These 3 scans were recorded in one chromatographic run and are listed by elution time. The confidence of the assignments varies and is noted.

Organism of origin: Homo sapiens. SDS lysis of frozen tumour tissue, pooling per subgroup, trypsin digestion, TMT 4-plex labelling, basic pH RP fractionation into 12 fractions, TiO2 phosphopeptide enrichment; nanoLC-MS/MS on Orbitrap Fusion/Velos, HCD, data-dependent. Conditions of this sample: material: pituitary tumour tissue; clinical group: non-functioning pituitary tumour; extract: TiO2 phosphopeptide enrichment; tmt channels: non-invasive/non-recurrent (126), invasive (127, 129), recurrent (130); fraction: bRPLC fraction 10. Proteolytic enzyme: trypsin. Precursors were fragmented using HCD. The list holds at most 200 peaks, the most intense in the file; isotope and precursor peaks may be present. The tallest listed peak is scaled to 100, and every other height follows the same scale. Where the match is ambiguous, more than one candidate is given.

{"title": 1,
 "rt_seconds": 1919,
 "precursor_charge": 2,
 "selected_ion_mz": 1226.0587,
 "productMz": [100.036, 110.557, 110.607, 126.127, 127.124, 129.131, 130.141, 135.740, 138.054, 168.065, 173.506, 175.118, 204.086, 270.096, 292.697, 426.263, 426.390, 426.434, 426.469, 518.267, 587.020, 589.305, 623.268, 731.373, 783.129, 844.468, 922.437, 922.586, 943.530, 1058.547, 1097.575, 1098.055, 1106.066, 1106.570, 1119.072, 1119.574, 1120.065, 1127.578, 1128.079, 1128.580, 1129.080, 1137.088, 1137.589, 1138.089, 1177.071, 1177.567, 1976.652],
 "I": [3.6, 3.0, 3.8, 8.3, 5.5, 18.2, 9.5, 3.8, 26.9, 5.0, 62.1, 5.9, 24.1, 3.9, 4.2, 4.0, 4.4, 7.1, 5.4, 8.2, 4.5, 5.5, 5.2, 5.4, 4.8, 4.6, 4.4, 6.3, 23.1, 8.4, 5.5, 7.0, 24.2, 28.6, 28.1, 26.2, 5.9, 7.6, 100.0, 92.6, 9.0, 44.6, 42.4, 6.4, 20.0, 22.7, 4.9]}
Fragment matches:
175.118	y(1)
518.267	y(5)
589.305	y(6)
943.530	y(9)
1177.071	prec-H3PO4²⁺
126.127	tag reporter
127.124	tag reporter
129.131	tag reporter
130.141	tag reporter
1177.567	prec-H3PO4²⁺+i
Likeliest peptide: [TMT6plex]-S[Phospho]RTS[Phospho]VQTEDDQLIAGQSAR
Probability correct: 0.30
Competing matches: [TMT6plex]-S[Phospho]RTSVQT[Phospho]EDDQLIAGQSAR - 0.15; [TMT6plex]-SRTS[Phospho]VQT[Phospho]EDDQLIAGQSAR - 0.15; [TMT6plex]-S[Phospho]RT[Phospho]SVQTEDDQLIAGQSAR - 0.10
Precursor neutral mass: 2450.103 Da

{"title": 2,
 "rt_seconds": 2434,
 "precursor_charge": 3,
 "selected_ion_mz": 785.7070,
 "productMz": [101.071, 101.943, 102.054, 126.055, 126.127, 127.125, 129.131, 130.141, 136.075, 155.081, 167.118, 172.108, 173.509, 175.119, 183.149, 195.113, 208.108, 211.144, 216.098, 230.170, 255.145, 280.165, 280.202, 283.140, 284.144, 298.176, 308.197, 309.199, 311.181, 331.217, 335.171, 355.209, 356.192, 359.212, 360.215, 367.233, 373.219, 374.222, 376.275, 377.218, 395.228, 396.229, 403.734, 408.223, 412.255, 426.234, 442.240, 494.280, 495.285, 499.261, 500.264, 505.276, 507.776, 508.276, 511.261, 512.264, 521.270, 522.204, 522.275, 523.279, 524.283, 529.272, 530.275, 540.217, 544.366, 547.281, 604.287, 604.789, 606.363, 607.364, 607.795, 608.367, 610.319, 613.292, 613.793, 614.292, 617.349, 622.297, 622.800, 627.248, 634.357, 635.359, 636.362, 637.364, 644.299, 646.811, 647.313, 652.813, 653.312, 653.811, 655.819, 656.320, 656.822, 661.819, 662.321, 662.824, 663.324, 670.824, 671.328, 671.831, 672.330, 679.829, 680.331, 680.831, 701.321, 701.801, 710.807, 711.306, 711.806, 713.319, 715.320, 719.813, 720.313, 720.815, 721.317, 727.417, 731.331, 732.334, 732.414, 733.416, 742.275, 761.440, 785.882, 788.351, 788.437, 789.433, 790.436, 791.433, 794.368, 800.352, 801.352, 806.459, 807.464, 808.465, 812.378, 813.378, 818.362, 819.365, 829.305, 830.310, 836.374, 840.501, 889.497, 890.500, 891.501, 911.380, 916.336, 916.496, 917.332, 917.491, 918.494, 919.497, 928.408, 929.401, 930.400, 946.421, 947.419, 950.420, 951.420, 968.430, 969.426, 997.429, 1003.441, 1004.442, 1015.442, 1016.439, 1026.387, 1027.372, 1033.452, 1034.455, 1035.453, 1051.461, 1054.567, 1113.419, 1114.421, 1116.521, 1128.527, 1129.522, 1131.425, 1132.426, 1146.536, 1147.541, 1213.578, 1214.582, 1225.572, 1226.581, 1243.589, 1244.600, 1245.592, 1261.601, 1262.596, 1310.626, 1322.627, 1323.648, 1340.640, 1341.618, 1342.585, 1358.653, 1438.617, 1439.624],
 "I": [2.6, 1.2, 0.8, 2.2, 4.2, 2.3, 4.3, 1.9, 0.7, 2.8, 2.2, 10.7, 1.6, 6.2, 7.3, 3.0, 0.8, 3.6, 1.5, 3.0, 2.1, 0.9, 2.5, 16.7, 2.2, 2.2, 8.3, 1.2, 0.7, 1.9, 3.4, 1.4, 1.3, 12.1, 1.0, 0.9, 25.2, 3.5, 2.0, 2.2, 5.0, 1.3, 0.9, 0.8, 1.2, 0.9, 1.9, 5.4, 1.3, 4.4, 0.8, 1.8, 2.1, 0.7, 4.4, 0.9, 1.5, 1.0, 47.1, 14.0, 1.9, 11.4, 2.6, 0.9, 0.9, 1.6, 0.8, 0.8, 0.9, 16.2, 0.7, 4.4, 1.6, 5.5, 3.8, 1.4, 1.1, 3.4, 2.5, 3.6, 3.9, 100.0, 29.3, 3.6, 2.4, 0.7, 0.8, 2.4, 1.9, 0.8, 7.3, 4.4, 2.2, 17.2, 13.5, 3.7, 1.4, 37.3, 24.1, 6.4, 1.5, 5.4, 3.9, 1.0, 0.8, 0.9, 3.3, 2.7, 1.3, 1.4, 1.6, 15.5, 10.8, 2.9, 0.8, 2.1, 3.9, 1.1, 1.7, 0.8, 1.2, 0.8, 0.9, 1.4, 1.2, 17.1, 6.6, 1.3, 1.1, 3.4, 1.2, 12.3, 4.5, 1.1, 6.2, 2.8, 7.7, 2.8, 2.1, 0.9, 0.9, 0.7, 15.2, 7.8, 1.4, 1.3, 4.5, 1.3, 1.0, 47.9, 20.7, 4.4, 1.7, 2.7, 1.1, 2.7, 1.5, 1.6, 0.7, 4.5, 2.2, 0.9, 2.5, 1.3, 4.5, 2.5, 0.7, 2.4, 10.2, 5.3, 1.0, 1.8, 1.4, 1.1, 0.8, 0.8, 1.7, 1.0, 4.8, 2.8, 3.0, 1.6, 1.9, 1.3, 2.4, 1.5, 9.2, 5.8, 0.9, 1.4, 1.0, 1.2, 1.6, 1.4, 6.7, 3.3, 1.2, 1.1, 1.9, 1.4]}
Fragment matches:
175.119	y(1)
373.219	y(3)
540.217	y(4)
627.248	y(5)
742.275	y(6)
829.305	y(7)
916.336	y(8)
1131.425	y(10)
1438.617	y(13)
719.813	y(13)²⁺
359.212	b(1)
522.275	b(2)
635.359	b(3)
732.414	b(4)
789.433	b(5)
917.491	b(6)
355.209	y(3)-H2O
356.192	y(3)-NH3
442.240	y(4)-H3PO4
522.204	y(4)-H2O
529.272	y(5)-H3PO4
644.299	y(6)-H3PO4
731.331	y(7)-H3PO4
818.362	y(8)-H3PO4
946.421	y(9)-H3PO4
1026.387	y(9)-H2O
1027.372	y(9)-NH3
1033.452	y(10)-H3PO4
1113.419	y(10)-H2O
1146.536	y(11)-H3PO4
1243.589	y(12)-H3PO4
622.297	y(12)-H3PO4²⁺
1340.640	y(13)-H3PO4
670.824	y(13)-H3PO4²⁺
710.807	y(13)-H2O²⁺
617.349	b(3)-H2O
331.217	a(1)
494.280	a(2)
607.364	a(3)
761.440	a(5)
889.497	a(6)
155.081	internal PG
167.118	internal PP-CO
183.149	internal IP-CO
195.113	internal PP
211.144	internal IP
216.098	internal SQ
280.165	internal PLS-H2O
283.140	internal PGQ
298.176	internal PLS
308.197	internal PPL
395.228	internal PPLS
426.234	internal PLSQ
610.319	internal PPLSQS
101.071	Q immonium
102.054	E immonium
136.075	Y immonium
230.170	tag ion
126.127	tag reporter
127.125	tag reporter
129.131	tag reporter
130.141	tag reporter
284.144	internal PGQ+i
309.199	internal PPL+i
360.215	b(1)+i
374.222	y(3)+i
396.229	internal PPLS+i
495.285	a(2)+i
523.279	b(2)+i
524.283	b(2)+2i
530.275	y(5)-H3PO4+i
608.367	a(3)+i
622.800	y(12)-H3PO4²⁺+i
636.362	b(3)+i
637.364	b(3)+2i
671.328	y(13)-H3PO4²⁺+i
671.831	y(13)-H3PO4²⁺+2i
672.330	y(13)-H3PO4²⁺+3i
711.306	y(13)-H2O²⁺+i
711.806	y(13)-H2O²⁺+2i
720.313	y(13)²⁺+i
720.815	y(13)²⁺+2i
721.317	y(13)²⁺+3i
732.334	y(7)-H3PO4+i
733.416	b(4)+i
790.436	b(5)+i
791.433	b(5)+2i
819.365	y(8)-H3PO4+i
830.310	y(7)+i
890.500	a(6)+i
891.501	a(6)+2i
917.332	y(8)+i
918.494	b(6)+i
919.497	b(6)+2i
947.419	y(9)-H3PO4+i
1034.455	y(10)-H3PO4+i
1035.453	y(10)-H3PO4+2i
1114.421	y(10)-H2O+i
1132.426	y(10)+i
1147.541	y(11)-H3PO4+i
1244.600	y(12)-H3PO4+i
1439.624	y(13)+i
Likeliest peptide: [TMT6plex]-EYIPGQPPLSQSSDSS[Phospho]PTR
Probability correct: 0.95
Competing matches: [TMT6plex]-EYIPGQPPLSQSSDS[Phospho]SPTR - 0.05
Mods: a TMT 6/10/11-plex tag on the N-terminus and phosphorylation on S16; Precursor error: -0.1 ppm; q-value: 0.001; Species: Homo sapiens; Precursor neutral mass: 2354.099 Da; Order not fixed by the main ion series: P7-L9, S10-Q11, P17-T18

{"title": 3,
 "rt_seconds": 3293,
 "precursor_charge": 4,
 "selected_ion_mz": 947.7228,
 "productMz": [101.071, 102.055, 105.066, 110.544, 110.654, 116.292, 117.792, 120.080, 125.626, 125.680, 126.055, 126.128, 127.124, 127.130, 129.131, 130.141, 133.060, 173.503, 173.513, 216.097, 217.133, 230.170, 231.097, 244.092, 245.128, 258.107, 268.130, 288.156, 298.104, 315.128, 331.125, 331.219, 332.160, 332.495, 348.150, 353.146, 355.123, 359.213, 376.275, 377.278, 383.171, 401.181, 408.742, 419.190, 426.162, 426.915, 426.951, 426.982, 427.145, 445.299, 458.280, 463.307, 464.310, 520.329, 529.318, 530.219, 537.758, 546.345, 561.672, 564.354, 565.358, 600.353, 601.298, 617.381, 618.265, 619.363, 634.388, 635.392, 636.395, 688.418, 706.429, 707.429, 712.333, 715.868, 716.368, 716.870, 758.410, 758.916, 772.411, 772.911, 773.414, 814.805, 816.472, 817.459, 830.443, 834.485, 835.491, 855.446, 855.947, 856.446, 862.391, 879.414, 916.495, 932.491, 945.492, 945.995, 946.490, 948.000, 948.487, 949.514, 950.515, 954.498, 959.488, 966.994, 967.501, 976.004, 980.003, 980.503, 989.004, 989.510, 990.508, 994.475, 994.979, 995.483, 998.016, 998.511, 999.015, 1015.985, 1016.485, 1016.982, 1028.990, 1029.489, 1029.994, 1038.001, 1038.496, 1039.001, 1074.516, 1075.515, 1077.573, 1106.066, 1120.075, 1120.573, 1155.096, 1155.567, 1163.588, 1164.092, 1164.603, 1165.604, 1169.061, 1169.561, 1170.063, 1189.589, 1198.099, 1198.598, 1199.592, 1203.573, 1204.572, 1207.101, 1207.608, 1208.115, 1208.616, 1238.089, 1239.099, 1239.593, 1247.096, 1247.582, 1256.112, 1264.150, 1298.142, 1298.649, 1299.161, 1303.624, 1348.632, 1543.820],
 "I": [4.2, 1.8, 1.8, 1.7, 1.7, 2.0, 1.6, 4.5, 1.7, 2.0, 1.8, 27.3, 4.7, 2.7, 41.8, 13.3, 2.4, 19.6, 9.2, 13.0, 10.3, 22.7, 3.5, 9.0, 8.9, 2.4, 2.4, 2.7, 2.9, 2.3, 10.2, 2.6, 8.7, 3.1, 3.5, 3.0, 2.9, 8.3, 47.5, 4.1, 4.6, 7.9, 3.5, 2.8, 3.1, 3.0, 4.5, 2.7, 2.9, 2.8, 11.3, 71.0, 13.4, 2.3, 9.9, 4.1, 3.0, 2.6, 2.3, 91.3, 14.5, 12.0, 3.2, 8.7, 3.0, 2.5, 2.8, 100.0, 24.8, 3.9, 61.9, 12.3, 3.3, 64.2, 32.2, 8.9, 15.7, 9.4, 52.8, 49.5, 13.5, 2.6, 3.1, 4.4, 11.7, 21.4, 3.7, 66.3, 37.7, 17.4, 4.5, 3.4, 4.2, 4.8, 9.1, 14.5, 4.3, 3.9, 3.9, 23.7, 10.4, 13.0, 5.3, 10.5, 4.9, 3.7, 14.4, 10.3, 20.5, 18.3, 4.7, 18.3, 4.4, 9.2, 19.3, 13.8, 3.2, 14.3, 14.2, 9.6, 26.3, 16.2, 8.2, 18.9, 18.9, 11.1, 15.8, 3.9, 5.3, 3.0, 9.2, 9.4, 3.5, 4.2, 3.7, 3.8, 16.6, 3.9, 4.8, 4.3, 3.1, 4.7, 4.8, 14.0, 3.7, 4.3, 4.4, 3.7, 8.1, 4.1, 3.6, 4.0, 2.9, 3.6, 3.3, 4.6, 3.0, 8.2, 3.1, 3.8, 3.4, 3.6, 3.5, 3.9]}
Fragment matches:
376.275	y(1)
463.307	y(2)
564.354	y(3)
635.392	y(4)
706.429	y(5)
834.485	y(6)
949.514	y(7)
1077.573	y(8)
1164.603	y(9)
359.213	b(1)
458.280	b(2)
529.318	b(3)
600.353	b(4)
830.443	b(6)
959.488	b(7)
1074.516	b(8)
715.868	b(11)²⁺
1543.820	b(12)
772.411	b(12)²⁺
1169.061	b(19)²⁺
445.299	y(2)-H2O
546.345	y(3)-H2O
617.381	y(4)-H2O
688.418	y(5)-H2O
816.472	y(6)-H2O
817.459	y(6)-NH3
408.742	y(6)-H2O²⁺
932.491	y(7)-NH3
1155.567	b(9)-H2O
855.446	b(14)-H3PO4²⁺
954.498	b(16)-H3PO4²⁺
994.475	b(16)-H2O²⁺
998.016	b(17)-H3PO4²⁺
1038.001	b(17)-H2O²⁺
1120.075	b(19)-H3PO4²⁺
1163.588	b(20)-H3PO4²⁺
1203.573	b(20)-H2O²⁺
1207.101	b(21)-H3PO4²⁺
1247.096	b(21)-H2O²⁺
1247.582	b(21)-NH3²⁺
1303.624	b(22)-H2O²⁺
331.219	a(1)
216.097	internal SQ
217.133	internal PF-CO
231.097	internal TE
244.092	internal QD
245.128	internal PF
288.156	internal SSL
315.128	internal DQA
331.125	internal SQD
332.160	internal SPF
419.190	internal SPFS
101.071	Q immonium
102.055	E immonium
120.080	F immonium
230.170	tag ion
126.128	tag reporter
127.124	tag reporter
127.130	tag reporter
129.131	tag reporter
130.141	tag reporter
377.278	y(1)+i
464.310	y(2)+i
565.358	y(3)+i
636.395	y(4)+i
707.429	y(5)+i
716.368	b(11)²⁺+i
716.870	b(11)²⁺+2i
772.911	b(12)²⁺+i
773.414	b(12)²⁺+2i
835.491	y(6)+i
855.947	b(14)-H3PO4²⁺+i
856.446	b(14)-H3PO4²⁺+2i
950.515	y(7)+i
994.979	b(16)-H2O²⁺+i
995.483	b(16)-H2O²⁺+2i
998.511	b(17)-H3PO4²⁺+i
999.015	b(17)-H3PO4²⁺+2i
1038.496	b(17)-H2O²⁺+i
1039.001	b(17)-H2O²⁺+2i
1075.515	b(8)+i
1120.573	b(19)-H3PO4²⁺+i
1164.092	b(20)-H3PO4²⁺+i
1165.604	y(9)+i
1169.561	b(19)²⁺+i
1170.063	b(19)²⁺+2i
1207.608	b(21)-H3PO4²⁺+i
1208.115	b(21)-H3PO4²⁺+2i
1208.616	b(21)-H3PO4²⁺+3i
Likeliest peptide: [TMT6plex]-EVAATEEDVTRLPS[Phospho]PTSPFSSLSQDQAATSK[TMT6plex]
Probability correct: 0.95
Mods: a TMT 6/10/11-plex tag on the N-terminus, phosphorylation on S14 and a TMT 6/10/11-plex tag on K31; Precursor error: +0.4 ppm; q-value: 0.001; Species: Homo sapiens; Precursor neutral mass: 3786.862 Da; Order not fixed by the main ion series: T5-E6, V9-R11, P13-F19, S20-L22